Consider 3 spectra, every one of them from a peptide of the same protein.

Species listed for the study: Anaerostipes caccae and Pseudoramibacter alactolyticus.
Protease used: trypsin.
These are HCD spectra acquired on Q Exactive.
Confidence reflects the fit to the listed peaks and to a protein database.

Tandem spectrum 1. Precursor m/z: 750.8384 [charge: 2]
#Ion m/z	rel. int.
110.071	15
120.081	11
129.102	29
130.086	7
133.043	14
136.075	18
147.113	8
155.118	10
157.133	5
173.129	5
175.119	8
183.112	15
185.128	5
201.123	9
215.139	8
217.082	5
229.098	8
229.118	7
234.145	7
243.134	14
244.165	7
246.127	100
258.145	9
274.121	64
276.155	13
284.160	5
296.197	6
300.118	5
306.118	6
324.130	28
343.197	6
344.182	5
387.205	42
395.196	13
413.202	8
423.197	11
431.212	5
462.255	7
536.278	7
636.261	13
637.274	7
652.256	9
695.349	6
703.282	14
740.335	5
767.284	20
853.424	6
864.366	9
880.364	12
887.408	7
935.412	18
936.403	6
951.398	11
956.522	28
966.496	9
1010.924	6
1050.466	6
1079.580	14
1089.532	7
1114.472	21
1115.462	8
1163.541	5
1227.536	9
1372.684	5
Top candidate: C[+57.0215]LLYAIN[+0.9840]GGM[+15.9949]DEK
Match probability: 99%
Peak assignments: 129.102 y1-18 | 130.086 y1-17 | 133.043 a1 | 136.075 imm Y | 147.113 y1 | 157.133 int AI-28 | 185.128 int AI | 201.123 int IN[+0.9840]-28 | 229.118 int IN[+0.9840] | 246.127 a2 | 258.145 y2-18 | 274.121 b2 | 276.155 y2 | 387.205 b3 | 652.256 y6 | 703.282 y7-64 | 767.284 y7 | 880.364 y8 | 887.408 y9-64 | 951.398 y9 | 1050.466 y10-64 | 1114.472 y10 | 1227.536 y11

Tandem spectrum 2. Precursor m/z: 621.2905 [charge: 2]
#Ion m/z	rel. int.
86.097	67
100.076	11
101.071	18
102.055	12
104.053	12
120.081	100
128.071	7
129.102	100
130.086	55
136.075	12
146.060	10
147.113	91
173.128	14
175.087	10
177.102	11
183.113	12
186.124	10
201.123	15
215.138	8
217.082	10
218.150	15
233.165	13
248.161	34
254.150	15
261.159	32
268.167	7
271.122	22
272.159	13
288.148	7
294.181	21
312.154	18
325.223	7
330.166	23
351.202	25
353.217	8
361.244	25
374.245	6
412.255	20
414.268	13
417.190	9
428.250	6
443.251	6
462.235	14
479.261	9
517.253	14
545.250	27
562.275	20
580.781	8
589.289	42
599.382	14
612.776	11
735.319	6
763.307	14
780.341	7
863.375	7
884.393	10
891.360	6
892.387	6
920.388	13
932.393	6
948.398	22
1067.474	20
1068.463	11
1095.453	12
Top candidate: MREQW[+31.9898]QGFK
Match probability: 90%
Peak assignments: 101.071 imm Q | 102.055 imm E | 104.053 imm M | 120.081 imm F | 129.102 y1-18 | 130.086 y1-17 | 147.113 y1 | 271.122 b2-17 | 288.148 b2 | 294.181 y2 | 351.202 y3 | 417.190 b3 | 462.235 y4-17 | 479.261 y4 | 517.253 a4 | 545.250 b4 | 612.776 parent-17(2+) | 948.398 b7

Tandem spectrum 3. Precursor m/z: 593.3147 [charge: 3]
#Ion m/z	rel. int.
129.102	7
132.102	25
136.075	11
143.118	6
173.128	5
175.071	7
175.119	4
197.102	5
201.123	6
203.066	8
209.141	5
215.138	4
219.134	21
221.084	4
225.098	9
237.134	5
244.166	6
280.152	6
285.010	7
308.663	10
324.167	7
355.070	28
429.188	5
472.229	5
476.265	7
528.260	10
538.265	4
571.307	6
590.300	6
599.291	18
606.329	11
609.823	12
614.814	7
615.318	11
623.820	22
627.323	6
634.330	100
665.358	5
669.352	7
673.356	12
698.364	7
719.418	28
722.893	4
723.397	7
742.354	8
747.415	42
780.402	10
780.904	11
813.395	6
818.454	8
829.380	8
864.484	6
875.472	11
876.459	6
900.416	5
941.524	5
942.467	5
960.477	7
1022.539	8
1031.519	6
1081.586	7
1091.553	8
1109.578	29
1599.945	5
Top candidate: RTFATGIAGFSHVVDSL
Match probability: 99%
Peak assignments: 132.102 y1 | 175.071 int DS-28 | 197.102 int SH-28 | 201.123 y2-18 | 203.066 int DS | 209.141 int HV-28 | 219.134 y2 | 225.098 int SH | 237.134 int HV | 280.152 b5-18(2+) | 308.663 b6-18(2+) | 324.167 int SHV | 429.188 int GFSH | 476.265 b4 | 614.814 b12-18(2+) | 615.318 b12-18(2+) iso1 | 623.820 b12(2+) | 634.330 b6 | 669.352 y6 | 673.356 b13(2+) | 719.418 a7 | 722.893 b14(2+) | 723.397 b14(2+) iso1 | 747.415 b7 | 780.402 b15(2+) | 780.904 b15(2+) iso1 | 818.454 b8 | 875.472 b9 | 942.467 y9-18 | 960.477 y9 | 1022.539 b10 | 1031.519 y10 | 1081.586 a11 | 1091.553 b11-18 | 1109.578 b11

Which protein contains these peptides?
Formate acetyltransferase (pflB, E6MHQ6, Pseudoramibacter alactolyticus).

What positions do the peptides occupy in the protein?
MREQWQGFK (1-9), CLLYAINGGMDEK (433-445), RTFATGIAGFSHVVDSL (512-528).

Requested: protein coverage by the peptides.
39 out of 748 residues (5%).